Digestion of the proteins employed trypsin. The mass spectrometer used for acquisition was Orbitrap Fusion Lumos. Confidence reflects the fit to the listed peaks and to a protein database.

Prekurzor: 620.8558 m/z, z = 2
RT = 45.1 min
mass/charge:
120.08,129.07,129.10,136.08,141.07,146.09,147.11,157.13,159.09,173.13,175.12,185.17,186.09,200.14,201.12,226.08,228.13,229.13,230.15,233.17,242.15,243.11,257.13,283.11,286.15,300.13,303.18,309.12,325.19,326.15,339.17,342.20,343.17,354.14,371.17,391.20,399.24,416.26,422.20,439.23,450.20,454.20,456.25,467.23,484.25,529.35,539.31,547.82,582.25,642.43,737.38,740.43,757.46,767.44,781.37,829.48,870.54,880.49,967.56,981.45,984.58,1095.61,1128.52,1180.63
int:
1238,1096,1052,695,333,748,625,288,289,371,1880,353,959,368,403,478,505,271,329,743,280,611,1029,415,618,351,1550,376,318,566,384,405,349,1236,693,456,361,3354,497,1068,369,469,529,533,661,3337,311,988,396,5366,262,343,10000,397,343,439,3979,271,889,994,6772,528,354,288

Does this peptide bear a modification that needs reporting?
No modifications to list.

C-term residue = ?
R = arginine.

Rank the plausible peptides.
  AGQNLDLLLQR 99%

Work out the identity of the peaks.
757.46 [y6]; 984.58 [y8]; 642.43 [y5]; 870.54 [y7]; 416.26 [y3]; 529.35 [y4]; 175.12 [y1]; 303.18 [y2]; 354.14 [b4-NH3]; 129.07 [b2]; 257.13 [b3]; 547.82 [y9-H2O²⁺]; 186.09 [int(GQ)]; 967.56 [y8-NH3]; 371.17 [b4]; 484.25 [b5]; 286.15 [y2-NH3]; 243.11 [int(QN)]; 467.23 [b5-NH3]; 1095.61 [y9-NH3]; 228.13 [int(NL)]; 342.20 [int(LDL)]; 582.25 [b6-NH3]; 200.14 [int(NL-CO)]; 399.24 [y3-NH3]; 300.13 [int(GQN)]; 740.43 [y6-NH3]; 242.15 [int(LQ)]

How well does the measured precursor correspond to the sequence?
m/z (calc) = 620.8540; error = +2.8 ppm.

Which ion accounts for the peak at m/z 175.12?
The peak at m/z 175.12 is assigned to y1, which represents the last residue (R), charge 1+.

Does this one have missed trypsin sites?
No missed sites.